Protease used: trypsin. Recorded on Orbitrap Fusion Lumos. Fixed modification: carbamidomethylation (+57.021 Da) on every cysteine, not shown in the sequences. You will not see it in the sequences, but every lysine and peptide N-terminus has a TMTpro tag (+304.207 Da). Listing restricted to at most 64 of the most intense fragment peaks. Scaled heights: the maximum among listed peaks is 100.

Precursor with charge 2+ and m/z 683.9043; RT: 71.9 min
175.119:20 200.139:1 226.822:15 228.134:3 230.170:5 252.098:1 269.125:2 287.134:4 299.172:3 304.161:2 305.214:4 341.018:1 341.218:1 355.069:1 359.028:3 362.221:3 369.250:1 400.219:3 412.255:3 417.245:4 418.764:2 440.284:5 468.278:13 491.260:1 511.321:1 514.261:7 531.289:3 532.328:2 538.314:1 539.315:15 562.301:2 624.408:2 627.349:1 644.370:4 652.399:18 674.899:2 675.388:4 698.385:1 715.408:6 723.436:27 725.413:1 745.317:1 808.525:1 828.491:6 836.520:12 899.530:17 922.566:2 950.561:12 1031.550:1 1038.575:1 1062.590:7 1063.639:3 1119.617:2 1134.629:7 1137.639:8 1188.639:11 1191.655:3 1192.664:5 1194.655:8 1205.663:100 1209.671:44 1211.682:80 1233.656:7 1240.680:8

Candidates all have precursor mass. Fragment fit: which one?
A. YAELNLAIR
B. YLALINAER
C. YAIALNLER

Best fit: C
Match counts for b and y ions: 5 for A, 7 for B and 15 for C.

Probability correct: 99%
Annotated peaks: y1 175.119; y2-NH3 287.134; int. ALN 299.172; y2 304.161; tag ion 305.214; int. LNL 341.218; int. AIAL 369.250; y3-NH3 400.219; int. IALN 412.255; y3 417.245; a1 440.284; b1 468.278; a2 511.321; y4-NH3 514.261; y4 531.289; b2 539.315; a3 624.408; y5-NH3 627.349; y5 644.370; b3 652.399; p-H2O^2+ 674.899; p-NH3^2+ 675.388; y6-NH3 698.385; y6 715.408; b4 723.436; a5 808.525; y7 828.491; b5 836.520; y8 899.530; a6 922.566; b6 950.561; b7 1063.639